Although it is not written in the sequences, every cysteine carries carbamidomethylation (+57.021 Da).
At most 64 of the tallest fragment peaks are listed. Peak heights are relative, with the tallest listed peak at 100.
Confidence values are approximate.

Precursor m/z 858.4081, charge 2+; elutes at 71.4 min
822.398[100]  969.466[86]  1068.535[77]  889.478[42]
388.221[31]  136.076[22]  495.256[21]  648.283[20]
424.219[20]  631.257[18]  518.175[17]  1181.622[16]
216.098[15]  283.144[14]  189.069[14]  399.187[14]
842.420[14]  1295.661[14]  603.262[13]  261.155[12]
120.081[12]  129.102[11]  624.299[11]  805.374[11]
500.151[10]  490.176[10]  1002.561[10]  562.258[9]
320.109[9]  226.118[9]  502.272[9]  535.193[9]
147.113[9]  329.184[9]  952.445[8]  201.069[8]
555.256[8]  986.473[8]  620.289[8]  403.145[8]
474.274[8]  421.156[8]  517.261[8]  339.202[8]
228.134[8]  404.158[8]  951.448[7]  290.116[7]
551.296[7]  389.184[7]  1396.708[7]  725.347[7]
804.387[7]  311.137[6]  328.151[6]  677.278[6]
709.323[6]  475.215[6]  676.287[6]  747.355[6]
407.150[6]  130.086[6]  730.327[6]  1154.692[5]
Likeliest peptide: MGMTNIVFPTEAYNK
ID confidence: firm, 99%
Modifications: none | Molecular formula: C76H118N18O23S2 | Calculated mass: 1714.8059 Da | Precursor error: -2.5 ppm | Intensity explained: 71% | Bonds covered: 13 of 14 | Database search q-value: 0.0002 | From protein: Fructan beta-(2,6)-fructosidase (sacC, D8DUL1) | Location: 550-564 | Protein's organism: Segatella baroniae | Neutral mass: 1714.802 Da
Matched peaks: y7 = 822.398, y8 = 969.466, y9 = 1068.535, imm Y = 136.076, y4 = 495.256, b6 = 648.283, y3 = 424.219, b6-NH3 = 631.257, b5-NH3 = 518.175, y10 = 1181.622, int. TN = 216.098, b2 = 189.069, int. PTEA = 399.187, y11 = 1295.661, y2 = 261.155, imm F = 120.081, y1-H2O = 129.102, y5 = 624.299, y7-NH3 = 805.374, b3 = 320.109, y1 = 147.113, int. TNI = 329.184, y8-NH3 = 952.445, a6 = 620.289, b4-H2O = 403.145, int. NIVF = 474.274, b4 = 421.156, int. NI = 228.134, int. GMTN = 404.158, y8-H2O = 951.448, int. GMT = 290.116, y12 = 1396.708, y6 = 725.347, y7-H2O = 804.387, int. PTE = 328.151, int. FPTE = 475.215, b7 = 747.355, y1-NH3 = 130.086, b7-NH3 = 730.327

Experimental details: Material from Segatella baroniae B14 was analysed. Protein extraction, SDS-PAGE, in-gel tryptic digest, STAGE tips; nano-LC (C18, 110 min gradient) on Q Exactive HF-X, label-free quantification with MaxQuant. Conditions of this sample: strain: B14; material: cells; medium: M2-B. The enzyme used for digestion was trypsin. Fragmentation was carried out by HCD.